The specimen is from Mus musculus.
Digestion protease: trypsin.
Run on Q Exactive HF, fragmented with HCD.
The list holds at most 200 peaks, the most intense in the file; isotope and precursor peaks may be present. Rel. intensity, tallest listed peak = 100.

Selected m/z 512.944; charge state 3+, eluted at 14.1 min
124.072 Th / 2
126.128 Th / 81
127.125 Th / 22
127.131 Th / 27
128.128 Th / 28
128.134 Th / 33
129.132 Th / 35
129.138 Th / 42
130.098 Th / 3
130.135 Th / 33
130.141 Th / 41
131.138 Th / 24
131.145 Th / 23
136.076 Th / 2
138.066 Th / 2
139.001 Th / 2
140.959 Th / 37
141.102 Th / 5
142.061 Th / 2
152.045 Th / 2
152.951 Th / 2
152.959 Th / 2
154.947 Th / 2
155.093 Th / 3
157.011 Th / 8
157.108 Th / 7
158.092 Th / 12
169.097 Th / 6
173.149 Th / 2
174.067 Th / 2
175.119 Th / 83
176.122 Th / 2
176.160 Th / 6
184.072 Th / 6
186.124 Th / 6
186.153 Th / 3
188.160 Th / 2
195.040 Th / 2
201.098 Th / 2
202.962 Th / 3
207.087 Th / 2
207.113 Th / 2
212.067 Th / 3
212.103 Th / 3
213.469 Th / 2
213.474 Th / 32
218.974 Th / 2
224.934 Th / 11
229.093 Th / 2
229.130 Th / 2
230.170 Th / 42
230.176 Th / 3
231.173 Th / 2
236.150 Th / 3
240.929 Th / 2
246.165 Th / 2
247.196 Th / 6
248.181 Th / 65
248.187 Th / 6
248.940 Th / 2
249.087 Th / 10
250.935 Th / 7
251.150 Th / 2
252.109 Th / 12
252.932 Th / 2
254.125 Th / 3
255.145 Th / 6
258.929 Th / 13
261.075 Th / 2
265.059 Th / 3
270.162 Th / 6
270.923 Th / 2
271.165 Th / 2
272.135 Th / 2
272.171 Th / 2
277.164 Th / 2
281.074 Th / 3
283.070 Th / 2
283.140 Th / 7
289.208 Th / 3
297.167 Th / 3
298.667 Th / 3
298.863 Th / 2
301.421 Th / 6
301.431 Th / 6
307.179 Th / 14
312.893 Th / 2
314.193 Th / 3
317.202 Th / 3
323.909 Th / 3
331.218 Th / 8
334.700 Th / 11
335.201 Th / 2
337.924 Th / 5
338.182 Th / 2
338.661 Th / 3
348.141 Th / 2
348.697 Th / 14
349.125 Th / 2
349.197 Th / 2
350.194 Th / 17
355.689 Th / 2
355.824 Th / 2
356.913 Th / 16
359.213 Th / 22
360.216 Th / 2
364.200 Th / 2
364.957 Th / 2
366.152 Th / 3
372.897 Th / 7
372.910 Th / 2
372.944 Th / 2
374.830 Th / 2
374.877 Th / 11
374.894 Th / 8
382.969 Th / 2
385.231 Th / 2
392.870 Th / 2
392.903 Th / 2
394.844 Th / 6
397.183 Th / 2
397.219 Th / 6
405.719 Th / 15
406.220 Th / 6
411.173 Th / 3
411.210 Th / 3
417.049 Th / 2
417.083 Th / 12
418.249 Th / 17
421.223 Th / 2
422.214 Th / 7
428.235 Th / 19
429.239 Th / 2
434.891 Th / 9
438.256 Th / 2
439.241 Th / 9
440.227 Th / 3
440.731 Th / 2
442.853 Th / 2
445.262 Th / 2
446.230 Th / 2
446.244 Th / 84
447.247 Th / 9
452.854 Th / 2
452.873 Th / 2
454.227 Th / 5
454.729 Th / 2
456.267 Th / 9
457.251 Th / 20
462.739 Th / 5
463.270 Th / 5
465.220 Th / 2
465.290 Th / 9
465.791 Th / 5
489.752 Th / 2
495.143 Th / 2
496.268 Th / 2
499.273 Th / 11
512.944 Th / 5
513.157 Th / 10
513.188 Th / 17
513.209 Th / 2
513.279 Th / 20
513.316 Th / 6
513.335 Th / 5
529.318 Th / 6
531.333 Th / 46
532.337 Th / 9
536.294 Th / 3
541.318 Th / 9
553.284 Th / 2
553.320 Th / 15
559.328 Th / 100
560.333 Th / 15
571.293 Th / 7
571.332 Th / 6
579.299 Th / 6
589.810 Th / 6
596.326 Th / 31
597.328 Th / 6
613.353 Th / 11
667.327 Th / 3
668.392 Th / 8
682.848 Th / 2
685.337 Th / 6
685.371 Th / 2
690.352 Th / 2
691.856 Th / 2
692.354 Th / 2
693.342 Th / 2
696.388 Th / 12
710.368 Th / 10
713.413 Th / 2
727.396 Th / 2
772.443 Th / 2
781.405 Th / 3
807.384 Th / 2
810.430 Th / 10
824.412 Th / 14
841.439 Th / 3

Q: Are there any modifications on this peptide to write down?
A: Yes. To be listed: a TMT 6/10/11-plex tag on the N-terminus.

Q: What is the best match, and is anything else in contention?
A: (+229.16)-ESLHNNPANRR (high, 99%)

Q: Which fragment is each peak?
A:
y1+: 175.119
y2+: 331.218
y3+: 445.262
y5+: 613.353
y5++: 307.179
y6+: 727.396
y6++: 364.200
y7+: 841.439
y7++: 421.223
y8++: 489.752
y10++: 589.810
b1+: 359.213
b2+: 446.244
b3+: 559.328
b4+: 696.388
b4++: 348.697
b5+: 810.430
b5++: 405.719
b6++: 462.739
y1-H2O+: 157.108
y1-NH3+: 158.092
y2-NH3+: 314.193
y4-NH3+: 499.273
y5-NH3+: 596.326
y5-NH3++: 298.667
y6-NH3+: 710.368
y6-NH3++: 355.689
y7-NH3+: 824.412
b2-H2O+: 428.235
b3-H2O+: 541.318
b6-NH3++: 454.227
a2+: 418.249
a3+: 531.333
a4+: 668.392
precursor+++: 512.944
int PA-CO: 141.102
int PA: 169.097
int NN-CO: 201.098
int NP: 212.103
int NN: 229.093
int LH: 251.150
int HN: 252.109
int NPA: 283.140
int SLH: 338.182
int HNN: 366.152
int NNPA: 397.183
int PANR: 439.241
tag ion: 230.170
reporter: 126.128
reporter: 127.125
reporter: 127.131
reporter: 128.128
reporter: 128.134
reporter: 129.132
reporter: 129.138
reporter: 130.135
reporter: 130.141
reporter: 131.138
reporter: 131.145
y1+ isotope: 176.122
tag ion isotope: 231.173
b4++ isotope: 349.197
b1+ isotope: 360.216
b5++ isotope: 406.220
b2-H2O+ isotope: 429.239
b2+ isotope: 447.247
b6-NH3++ isotope: 454.729
a3+ isotope: 532.337
b3+ isotope: 560.333
y5-NH3+ isotope: 597.328

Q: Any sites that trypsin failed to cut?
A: 1, after R10.

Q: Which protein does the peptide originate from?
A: Voltage-dependent calcium channel gamma-3 subunit (Cacng3, Q9JJV5), residues 301 to 311.

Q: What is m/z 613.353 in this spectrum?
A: The peak at m/z 613.353 is the ion y5+, which here means the last 5 residues (PANRR), charge 1+.